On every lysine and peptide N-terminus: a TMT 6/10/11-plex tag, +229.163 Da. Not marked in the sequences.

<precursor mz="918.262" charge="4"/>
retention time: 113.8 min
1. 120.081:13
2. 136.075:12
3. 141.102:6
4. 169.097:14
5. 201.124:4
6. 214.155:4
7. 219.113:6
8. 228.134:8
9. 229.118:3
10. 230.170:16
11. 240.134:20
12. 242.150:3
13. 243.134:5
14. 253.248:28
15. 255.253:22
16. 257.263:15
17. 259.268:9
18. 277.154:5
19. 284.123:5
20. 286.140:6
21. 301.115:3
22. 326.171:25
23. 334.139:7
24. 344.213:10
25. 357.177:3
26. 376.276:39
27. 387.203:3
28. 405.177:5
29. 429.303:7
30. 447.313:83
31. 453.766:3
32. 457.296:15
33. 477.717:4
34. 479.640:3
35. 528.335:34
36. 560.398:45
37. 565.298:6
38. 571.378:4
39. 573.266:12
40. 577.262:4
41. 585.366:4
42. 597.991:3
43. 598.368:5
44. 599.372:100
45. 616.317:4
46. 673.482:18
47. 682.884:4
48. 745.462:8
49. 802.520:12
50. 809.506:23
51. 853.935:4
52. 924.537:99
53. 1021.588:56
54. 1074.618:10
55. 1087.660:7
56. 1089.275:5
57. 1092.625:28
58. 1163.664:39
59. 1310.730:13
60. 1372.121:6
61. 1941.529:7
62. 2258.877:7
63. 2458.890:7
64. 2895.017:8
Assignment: NIAAPLDPAAFADAVVQIYLDNAGDLELIAK
How sure: 99%
Other possibilities: n/a
Formula: C162[13C]8H271N37[15N]2O50 | Explained intensity: 84% | Backbone bonds with an ion: 16 of 30 | From protein: W2 domain-containing protein (KIW84_033421, A0A9D4XVS8) | Measured neutral mass: 3669.019 Da | Order taken from the database: P5-L6, A12-A23, G24-L26
Fragment ions:
Imm-F	120.08
Imm-Y	136.08
int. AP-CO	141.10
int. AP	169.10
int. LD-CO	201.12
int. QI-CO	214.16
int. AF	219.11
int. VQ	228.13
int. LD	229.12
cleaved tag	230.17
int. AAP	240.13
int. QI	242.15
int. LE	243.13
int. IY	277.15
int. DPA	284.12
int. DAV	286.14
int. DNA	301.12
int. PLD	326.17
int. FAD	334.14
b1	344.21
int. ADAV	357.18
y1	376.28
int. PAAF	387.20
int. AFAD	405.18
a2	429.30
y2	447.31
b2	457.30
b3	528.34
y3	560.40
int. PLDPAA	565.30
a4	571.38
int. PAAFAD	573.27
b4	599.37
y4	673.48
y5	802.52
b6	809.51
b7	924.54
b8	1021.59
b9-H2O	1074.62
y8	1087.66
b9	1092.63
b10	1163.66
b11	1310.73

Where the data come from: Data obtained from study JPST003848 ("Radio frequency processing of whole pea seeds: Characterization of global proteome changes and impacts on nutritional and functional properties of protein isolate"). This one is from Lathyrus oleraceus subsp. oleraceus. Conditions of this sample: material: seed protein isolate. The peptides come from proteins digested with trypsin. The data come from Q Exactive.